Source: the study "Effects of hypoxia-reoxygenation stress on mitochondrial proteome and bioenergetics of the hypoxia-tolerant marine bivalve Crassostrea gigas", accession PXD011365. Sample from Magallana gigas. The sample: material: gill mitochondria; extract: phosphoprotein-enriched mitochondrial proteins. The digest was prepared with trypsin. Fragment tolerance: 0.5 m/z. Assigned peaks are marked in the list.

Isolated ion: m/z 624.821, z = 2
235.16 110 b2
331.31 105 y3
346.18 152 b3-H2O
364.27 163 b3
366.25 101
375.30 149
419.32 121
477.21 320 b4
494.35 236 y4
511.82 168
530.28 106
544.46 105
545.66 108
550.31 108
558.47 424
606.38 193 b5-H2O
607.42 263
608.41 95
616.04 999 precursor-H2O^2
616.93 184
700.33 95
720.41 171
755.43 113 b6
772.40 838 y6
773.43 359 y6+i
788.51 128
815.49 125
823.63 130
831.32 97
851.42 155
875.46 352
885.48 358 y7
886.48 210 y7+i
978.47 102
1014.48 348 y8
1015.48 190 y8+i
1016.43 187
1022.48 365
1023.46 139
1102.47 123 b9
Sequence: FSELFMYALK - very high, 99%
PTMs: none | Elemental formula: C61H89N11O15S | Bond coverage: 6 of 9 | Neutral mass: 1247.627 Da